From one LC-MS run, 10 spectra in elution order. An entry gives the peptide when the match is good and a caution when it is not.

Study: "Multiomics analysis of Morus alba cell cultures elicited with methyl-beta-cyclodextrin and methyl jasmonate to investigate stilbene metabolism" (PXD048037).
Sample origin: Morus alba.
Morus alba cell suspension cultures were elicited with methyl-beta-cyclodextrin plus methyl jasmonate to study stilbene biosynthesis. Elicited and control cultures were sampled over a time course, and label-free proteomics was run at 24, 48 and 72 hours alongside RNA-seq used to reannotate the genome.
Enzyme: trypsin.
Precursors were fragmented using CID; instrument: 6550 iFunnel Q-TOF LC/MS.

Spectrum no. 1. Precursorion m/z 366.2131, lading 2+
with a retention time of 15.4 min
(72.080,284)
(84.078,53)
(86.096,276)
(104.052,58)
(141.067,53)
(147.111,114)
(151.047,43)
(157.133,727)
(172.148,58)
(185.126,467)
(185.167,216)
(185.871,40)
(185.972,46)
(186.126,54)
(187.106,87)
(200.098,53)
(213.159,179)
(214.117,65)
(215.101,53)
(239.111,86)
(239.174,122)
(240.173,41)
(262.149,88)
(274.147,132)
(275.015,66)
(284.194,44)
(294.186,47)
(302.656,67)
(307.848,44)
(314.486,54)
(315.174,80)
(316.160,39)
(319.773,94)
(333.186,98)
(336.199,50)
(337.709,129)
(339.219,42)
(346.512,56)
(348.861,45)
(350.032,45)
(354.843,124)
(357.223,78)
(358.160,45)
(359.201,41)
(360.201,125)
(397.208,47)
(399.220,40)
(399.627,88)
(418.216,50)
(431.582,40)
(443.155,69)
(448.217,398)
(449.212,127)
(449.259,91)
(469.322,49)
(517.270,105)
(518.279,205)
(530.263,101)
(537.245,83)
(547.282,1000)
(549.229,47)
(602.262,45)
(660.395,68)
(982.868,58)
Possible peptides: none found
Neutral mass: 730.412 Da

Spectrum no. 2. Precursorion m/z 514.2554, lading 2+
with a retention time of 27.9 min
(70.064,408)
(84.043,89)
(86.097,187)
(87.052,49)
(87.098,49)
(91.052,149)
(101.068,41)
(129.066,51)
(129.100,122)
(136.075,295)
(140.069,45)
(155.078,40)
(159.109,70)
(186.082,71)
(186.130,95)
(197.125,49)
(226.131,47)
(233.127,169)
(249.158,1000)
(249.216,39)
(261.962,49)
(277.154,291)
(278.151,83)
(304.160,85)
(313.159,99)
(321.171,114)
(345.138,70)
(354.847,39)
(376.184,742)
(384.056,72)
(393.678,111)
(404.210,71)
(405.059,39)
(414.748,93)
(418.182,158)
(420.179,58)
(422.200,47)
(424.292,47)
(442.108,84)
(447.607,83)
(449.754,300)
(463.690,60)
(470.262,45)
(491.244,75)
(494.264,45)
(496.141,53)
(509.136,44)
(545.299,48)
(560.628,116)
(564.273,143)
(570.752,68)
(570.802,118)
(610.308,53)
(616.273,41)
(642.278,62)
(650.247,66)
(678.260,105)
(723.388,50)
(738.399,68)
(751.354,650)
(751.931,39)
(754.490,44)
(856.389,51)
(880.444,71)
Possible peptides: no peptide assigned
Neutral mass: 1026.496 Da

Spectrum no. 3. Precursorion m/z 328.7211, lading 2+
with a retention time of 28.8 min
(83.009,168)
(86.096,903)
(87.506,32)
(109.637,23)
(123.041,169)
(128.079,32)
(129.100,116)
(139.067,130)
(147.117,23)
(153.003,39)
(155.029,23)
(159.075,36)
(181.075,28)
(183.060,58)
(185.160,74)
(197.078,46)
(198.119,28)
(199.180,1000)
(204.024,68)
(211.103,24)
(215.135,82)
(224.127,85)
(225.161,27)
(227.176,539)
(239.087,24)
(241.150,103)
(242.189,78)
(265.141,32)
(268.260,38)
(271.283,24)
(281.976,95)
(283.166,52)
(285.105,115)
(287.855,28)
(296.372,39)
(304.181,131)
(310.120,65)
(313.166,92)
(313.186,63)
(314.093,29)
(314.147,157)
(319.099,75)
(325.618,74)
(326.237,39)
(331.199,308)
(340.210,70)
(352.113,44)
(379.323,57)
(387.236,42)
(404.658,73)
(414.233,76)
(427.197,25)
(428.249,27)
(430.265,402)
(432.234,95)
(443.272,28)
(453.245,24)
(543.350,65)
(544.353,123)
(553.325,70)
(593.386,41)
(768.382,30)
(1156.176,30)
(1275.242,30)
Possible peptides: no confident match
Neutral mass: 655.428 Da

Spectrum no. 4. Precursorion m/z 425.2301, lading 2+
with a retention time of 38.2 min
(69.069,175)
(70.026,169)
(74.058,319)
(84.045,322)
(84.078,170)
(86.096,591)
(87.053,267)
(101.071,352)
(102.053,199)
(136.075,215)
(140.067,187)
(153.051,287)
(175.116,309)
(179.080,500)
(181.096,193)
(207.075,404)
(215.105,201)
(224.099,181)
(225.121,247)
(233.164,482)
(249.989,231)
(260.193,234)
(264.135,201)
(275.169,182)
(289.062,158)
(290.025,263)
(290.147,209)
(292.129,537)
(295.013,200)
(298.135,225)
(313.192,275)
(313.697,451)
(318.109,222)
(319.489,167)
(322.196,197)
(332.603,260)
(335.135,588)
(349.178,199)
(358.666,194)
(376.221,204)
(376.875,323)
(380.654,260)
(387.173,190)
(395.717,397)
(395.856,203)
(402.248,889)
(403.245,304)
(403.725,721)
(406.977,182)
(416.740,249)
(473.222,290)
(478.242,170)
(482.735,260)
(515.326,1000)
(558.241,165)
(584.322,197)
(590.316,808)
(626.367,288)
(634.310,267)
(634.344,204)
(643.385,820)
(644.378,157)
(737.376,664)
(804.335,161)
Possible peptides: not identified
Neutral mass: 848.446 Da

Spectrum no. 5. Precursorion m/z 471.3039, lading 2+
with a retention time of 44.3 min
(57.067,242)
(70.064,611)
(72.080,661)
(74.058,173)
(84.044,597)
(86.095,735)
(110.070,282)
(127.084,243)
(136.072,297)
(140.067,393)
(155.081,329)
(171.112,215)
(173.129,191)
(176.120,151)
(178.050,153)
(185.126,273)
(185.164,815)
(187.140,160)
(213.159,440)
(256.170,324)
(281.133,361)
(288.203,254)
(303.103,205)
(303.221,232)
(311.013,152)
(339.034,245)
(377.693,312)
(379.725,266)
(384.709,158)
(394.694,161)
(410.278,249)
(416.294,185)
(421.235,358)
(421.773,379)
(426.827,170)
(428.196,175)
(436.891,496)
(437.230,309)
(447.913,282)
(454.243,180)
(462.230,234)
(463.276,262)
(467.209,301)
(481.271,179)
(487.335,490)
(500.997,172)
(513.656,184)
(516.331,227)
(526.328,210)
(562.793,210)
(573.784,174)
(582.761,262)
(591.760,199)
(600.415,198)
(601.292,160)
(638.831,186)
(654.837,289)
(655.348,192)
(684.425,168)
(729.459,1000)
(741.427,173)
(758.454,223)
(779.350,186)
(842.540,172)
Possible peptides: {"VIERRLR": "40%"}
Neutral mass: 940.593 Da
Interpreted peaks:
(57.067,242) (?)
(70.064,611) (?)
(72.080,661) (imm. V)
(74.058,173) (?)
(84.044,597) (imm. E-H2O)
(86.095,735) (imm. L/I)
(110.070,282) (?)
(127.084,243) (?)
(136.072,297) (?)
(140.067,393) (?)
(155.081,329) (?)
(171.112,215) (?)
(173.129,191) (?)
(176.120,151) (?)
(178.050,153) (?)
(185.126,273) (?)
(185.164,815) (a2)
(187.140,160) (?)
(213.159,440) (b2)
(256.170,324) (?)
(281.133,361) (?)
(288.203,254) (y2)
(303.103,205) (?)
(303.221,232) (?)
(311.013,152) (?)
(339.034,245) (?)
(377.693,312) (?)
(379.725,266) (?)
(384.709,158) (?)
(394.694,161) (?)
(410.278,249) (?)
(416.294,185) (?)
(421.235,358) (?)
(421.773,379) (y6²⁺)
(426.827,170) (?)
(428.196,175) (?)
(436.891,496) (?)
(437.230,309) (?)
(447.913,282) (?)
(454.243,180) (?)
(462.230,234) (?)
(463.276,262) (?)
(467.209,301) (?)
(481.271,179) (b4-NH3)
(487.335,490) (?)
(500.997,172) (?)
(513.656,184) (?)
(516.331,227) (?)
(526.328,210) (?)
(562.793,210) (?)
(573.784,174) (?)
(582.761,262) (?)
(591.760,199) (?)
(600.415,198) (y4)
(601.292,160) (?)
(638.831,186) (?)
(654.837,289) (?)
(655.348,192) (?)
(684.425,168) (?)
(729.459,1000) (y5)
(741.427,173) (?)
(758.454,223) (?)
(779.350,186) (?)
(842.540,172) (y6)

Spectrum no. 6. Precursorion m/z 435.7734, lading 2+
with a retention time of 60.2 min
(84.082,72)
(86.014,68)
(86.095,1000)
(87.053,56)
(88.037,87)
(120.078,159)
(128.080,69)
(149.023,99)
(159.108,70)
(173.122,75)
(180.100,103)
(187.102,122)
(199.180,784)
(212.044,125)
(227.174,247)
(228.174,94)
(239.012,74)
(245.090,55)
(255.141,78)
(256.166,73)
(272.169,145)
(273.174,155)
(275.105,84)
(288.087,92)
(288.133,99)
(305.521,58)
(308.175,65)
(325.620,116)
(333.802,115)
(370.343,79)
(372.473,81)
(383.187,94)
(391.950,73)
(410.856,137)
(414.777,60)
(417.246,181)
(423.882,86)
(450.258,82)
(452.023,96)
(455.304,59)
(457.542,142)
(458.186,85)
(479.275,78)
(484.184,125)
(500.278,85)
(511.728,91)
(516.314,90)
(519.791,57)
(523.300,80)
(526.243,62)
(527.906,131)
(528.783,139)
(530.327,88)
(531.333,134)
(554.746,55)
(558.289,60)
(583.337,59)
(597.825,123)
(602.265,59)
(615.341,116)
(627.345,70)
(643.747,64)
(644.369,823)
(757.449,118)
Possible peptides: {"ILNLELR": "40%", "LLNIEIR": "40%"}
Neutral mass: 869.532 Da
Interpreted peaks (top candidate):
(84.082,72) (?)
(86.014,68) (?)
(86.095,1000) (imm. L/I)
(87.053,56) (?)
(88.037,87) (?)
(120.078,159) (?)
(128.080,69) (?)
(149.023,99) (?)
(159.108,70) (?)
(173.122,75) (?)
(180.100,103) (?)
(187.102,122) (?)
(199.180,784) (a2)
(212.044,125) (?)
(227.174,247) (b2)
(228.174,94) (?)
(239.012,74) (?)
(245.090,55) (?)
(255.141,78) (?)
(256.166,73) (?)
(272.169,145) (?)
(273.174,155) (?)
(275.105,84) (?)
(288.087,92) (?)
(288.133,99) (?)
(305.521,58) (?)
(308.175,65) (?)
(325.620,116) (?)
(333.802,115) (?)
(370.343,79) (?)
(372.473,81) (?)
(383.187,94) (?)
(391.950,73) (?)
(410.856,137) (?)
(414.777,60) (?)
(417.246,181) (y3)
(423.882,86) (?)
(450.258,82) (?)
(452.023,96) (?)
(455.304,59) (?)
(457.542,142) (?)
(458.186,85) (?)
(479.275,78) (?)
(484.184,125) (?)
(500.278,85) (?)
(511.728,91) (?)
(516.314,90) (?)
(519.791,57) (?)
(523.300,80) (?)
(526.243,62) (?)
(527.906,131) (?)
(528.783,139) (?)
(530.327,88) (y4)
(531.333,134) (?)
(554.746,55) (?)
(558.289,60) (?)
(583.337,59) (b5)
(597.825,123) (?)
(602.265,59) (?)
(615.341,116) (?)
(627.345,70) (y5-NH3)
(643.747,64) (?)
(644.369,823) (y5)
(757.449,118) (y6)

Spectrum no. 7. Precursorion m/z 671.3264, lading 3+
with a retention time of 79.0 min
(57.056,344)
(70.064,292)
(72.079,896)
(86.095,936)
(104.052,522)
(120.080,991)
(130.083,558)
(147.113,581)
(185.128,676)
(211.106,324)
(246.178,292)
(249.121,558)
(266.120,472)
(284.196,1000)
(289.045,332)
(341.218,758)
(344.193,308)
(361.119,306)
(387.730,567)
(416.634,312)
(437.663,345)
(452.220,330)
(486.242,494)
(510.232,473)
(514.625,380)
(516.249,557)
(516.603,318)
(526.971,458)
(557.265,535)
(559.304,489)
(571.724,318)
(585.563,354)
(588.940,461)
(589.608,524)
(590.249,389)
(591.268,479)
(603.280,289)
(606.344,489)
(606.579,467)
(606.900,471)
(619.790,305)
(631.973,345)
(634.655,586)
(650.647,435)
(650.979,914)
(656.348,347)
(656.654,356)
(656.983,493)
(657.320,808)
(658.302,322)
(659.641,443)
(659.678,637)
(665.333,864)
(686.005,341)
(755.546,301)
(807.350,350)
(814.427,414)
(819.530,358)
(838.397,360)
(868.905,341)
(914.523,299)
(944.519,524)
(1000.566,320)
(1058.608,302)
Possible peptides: unassigned
Neutral mass: 2010.957 Da

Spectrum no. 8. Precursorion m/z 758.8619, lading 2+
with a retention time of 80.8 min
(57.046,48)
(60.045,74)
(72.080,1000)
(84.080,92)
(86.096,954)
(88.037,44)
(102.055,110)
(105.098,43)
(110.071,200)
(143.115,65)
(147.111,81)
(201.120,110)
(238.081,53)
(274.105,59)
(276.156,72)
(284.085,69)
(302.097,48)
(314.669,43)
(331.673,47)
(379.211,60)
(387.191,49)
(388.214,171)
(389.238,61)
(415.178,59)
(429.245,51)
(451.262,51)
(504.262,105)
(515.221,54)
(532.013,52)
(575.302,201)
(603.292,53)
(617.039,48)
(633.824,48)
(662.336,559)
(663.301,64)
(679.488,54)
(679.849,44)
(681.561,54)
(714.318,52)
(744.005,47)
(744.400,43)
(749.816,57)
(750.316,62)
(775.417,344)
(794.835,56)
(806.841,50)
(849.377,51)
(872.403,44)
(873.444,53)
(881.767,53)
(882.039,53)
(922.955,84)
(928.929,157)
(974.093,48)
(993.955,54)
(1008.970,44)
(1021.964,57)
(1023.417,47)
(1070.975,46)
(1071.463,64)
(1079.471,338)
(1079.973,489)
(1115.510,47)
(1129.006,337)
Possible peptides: unidentified
Neutral mass: 1515.709 Da

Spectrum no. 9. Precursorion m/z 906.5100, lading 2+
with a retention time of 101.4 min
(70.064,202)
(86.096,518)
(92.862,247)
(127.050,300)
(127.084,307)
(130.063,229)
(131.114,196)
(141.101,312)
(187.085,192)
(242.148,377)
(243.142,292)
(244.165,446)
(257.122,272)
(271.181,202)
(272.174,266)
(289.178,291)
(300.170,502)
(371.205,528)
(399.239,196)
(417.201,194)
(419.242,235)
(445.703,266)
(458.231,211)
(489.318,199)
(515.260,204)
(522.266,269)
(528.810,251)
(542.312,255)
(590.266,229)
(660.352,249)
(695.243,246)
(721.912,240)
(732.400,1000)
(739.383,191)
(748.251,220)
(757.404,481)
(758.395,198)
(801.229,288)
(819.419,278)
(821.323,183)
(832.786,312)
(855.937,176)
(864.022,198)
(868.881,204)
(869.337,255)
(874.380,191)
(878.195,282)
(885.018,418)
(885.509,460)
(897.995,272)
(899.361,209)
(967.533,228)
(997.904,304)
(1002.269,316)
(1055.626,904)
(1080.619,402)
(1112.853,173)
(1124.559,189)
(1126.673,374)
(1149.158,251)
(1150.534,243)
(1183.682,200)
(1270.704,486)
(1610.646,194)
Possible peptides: no confident match
Neutral mass: 1811.005 Da

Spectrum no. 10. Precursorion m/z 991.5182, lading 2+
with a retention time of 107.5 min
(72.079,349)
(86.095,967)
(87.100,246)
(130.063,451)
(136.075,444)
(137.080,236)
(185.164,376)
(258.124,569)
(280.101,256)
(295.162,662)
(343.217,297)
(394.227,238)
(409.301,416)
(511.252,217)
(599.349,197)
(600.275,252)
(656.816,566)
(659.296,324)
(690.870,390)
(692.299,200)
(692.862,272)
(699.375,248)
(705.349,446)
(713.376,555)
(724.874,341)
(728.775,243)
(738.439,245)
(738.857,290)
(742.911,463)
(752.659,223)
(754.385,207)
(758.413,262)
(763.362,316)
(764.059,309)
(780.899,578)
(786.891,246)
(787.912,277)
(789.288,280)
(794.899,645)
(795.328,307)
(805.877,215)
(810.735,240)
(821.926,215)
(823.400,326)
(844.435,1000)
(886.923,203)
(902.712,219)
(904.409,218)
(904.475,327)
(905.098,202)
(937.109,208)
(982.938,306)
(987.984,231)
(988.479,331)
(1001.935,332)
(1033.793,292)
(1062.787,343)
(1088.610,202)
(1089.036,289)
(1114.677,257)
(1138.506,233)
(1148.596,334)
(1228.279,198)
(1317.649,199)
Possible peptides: unknown
Neutral mass: 1981.022 Da